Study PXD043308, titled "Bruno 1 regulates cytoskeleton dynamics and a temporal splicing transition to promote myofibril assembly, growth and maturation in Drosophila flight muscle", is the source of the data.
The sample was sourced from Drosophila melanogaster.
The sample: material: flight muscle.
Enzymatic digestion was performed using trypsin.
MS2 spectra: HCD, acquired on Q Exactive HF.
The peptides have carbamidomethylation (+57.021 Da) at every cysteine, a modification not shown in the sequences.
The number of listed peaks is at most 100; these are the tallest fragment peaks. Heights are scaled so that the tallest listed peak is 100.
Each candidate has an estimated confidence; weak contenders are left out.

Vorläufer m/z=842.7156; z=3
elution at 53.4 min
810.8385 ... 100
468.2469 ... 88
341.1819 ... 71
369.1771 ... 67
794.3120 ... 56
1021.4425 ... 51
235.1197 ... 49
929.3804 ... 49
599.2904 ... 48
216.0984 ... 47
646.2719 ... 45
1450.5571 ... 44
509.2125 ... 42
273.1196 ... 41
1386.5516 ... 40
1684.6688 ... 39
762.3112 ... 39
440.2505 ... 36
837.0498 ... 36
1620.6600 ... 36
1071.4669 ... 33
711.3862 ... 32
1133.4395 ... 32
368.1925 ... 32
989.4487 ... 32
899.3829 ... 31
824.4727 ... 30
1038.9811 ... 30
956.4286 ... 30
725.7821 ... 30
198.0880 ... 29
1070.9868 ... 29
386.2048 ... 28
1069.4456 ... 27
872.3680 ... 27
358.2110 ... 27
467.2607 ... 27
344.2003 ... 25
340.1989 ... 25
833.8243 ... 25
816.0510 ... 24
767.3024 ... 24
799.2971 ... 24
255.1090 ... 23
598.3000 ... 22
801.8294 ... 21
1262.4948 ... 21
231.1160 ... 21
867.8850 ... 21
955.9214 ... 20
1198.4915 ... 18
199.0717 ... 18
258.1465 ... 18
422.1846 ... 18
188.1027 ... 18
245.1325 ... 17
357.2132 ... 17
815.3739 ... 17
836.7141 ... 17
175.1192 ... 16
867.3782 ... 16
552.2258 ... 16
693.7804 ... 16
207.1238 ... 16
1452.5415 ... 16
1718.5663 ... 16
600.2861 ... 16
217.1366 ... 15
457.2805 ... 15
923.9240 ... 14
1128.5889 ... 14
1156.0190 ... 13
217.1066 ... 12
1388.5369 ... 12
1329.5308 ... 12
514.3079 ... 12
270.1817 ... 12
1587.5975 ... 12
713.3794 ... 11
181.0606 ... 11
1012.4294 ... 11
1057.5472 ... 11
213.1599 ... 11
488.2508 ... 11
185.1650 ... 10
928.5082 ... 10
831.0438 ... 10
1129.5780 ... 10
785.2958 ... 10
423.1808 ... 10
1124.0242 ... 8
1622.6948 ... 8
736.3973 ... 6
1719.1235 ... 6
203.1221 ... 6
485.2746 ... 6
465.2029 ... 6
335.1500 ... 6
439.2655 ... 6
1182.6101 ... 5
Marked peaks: y1 at 175.1192; y2 at 335.1500; y3 at 422.1846; y4 at 509.2125; y4²⁺ at 255.1090; y5 at 646.2719; y7 at 872.3680; y8 at 929.3804; y8²⁺ at 465.2029; y10 at 1133.4395; y11 at 1262.4948; y13 at 1450.5571; y13²⁺ at 725.7821; y14 at 1587.5975; y14²⁺ at 794.3120; y15 at 1684.6688; y16²⁺ at 899.3829; y17²⁺ at 955.9214; y18²⁺ at 1021.4425; y19²⁺ at 1070.9868; y21²⁺ at 1156.0190; b2 at 216.0984; b3 at 273.1196; b4 at 386.2048; b5 at 485.2746; y10-CH4SO at 1069.4456; y11-CH4SO at 1198.4915; y12-CH4SO at 1329.5308; y13-CH4SO at 1386.5516; y13-CH4SO²⁺ at 693.7804; y14-CH4SO²⁺ at 762.3112; y14-H2O²⁺ at 785.2958; y15-CH4SO at 1620.6600; y15-H2O²⁺ at 833.8243; y16-CH4SO²⁺ at 867.3782; y17-CH4SO²⁺ at 923.9240; y18-CH4SO²⁺ at 989.4487; y18-H2O²⁺ at 1012.4294; y19-CH4SO²⁺ at 1038.9811; y21-CH4SO²⁺ at 1124.0242; b2-H2O at 198.0880; b2-NH3 at 199.0717; b4-H2O at 368.1925; b4-NH3 at 369.1771; b5-H2O at 467.2607; b5-NH3 at 468.2469; b6-H2O at 598.3000; b6-NH3 at 599.2904; b7-H2O at 711.3862; b8-H2O at 824.4727; a2 at 188.1027; a4 at 358.2110; a5 at 457.2805; prec-H2O³⁺ at 836.7141; prec-NH3³⁺ at 837.0498; internal LV-CO at 185.1650; internal VM-CO at 203.1221; internal PH-CO at 207.1238; internal LV at 213.1599; internal ML-CO at 217.1366; internal VM at 231.1160; internal PH at 235.1197; internal ML at 245.1325; internal SGL at 258.1465; internal GLV at 270.1817; internal LVM at 344.2003; internal SGLV at 357.2132; internal PHGM at 423.1808; internal PHGME at 552.2258; y16-CH4SO²⁺ 13C at 867.8850; y17²⁺ 13C at 956.4286
Best match: QSGLVMLLPHGMEGM(ox)GPEHSSCR
Estimated probability: 99%
Runners-up: none found
Calculated mass: 2525.1284 Da
Bonds covered: 18 of 22
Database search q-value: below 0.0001
Stretches of unproven order: Q1-S2, G11-M12, G14-M15, P17-E18